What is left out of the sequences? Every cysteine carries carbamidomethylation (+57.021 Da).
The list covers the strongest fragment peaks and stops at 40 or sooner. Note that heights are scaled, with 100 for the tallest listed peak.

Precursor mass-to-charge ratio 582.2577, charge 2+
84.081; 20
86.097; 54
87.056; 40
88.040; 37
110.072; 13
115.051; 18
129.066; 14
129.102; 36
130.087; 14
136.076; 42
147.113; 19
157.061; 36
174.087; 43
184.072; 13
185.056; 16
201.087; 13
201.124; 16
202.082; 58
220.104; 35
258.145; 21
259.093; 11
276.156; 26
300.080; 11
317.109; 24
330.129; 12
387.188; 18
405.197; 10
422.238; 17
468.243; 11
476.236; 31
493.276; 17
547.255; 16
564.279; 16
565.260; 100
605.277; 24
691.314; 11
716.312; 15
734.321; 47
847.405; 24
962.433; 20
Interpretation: NSDIEEAEEK (confidence 99%)
Modifications: none
Molecular formula: C46H74N12O23
Monoisotopic mass: 1162.4990 Da
Cleavages seen: 8 of 9
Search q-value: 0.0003
Protein's organism: Plasmodium falciparum
Measured neutral mass: 1162.501 Da
Residues the ladder does not order: N1-S2
Labelled peaks:
y1 147.113
y2 276.156
y3 405.197
y4 476.236
y5 605.277
y6 734.321
y7 847.405
y8 962.433
b2 202.082
b3 317.109
y1-H2O 129.102
y1-NH3 130.087
y2-H2O 258.145
y3-H2O 387.188
y6-H2O 716.312
b2-H2O 184.072
b2-NH3 185.056
b3-NH3 300.080
a1 87.056
a2 174.087
internal-EA 201.087
internal-EE 259.093
internal-EEA 330.129
imm(K-NH3) 84.081
imm(L/I) 86.097
imm(D) 88.040

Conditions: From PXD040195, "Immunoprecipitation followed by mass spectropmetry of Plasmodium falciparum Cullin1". Taxon: Plasmodium falciparum 3D7. Experimental condition: material: parasite lysate (asexual erythrocytic stages); genotype: GFP-expressing control; treatment: GFP-Trap immunoprecipitation; time: asynchronous culture; medium: RPMI 1640-albumax with human erythrocytes; extract: GFP-Trap eluate, in-gel tryptic digest. The proteins underwent trypsin digestion. Spectra were recorded on Q Exactive HF using HCD fragmentation.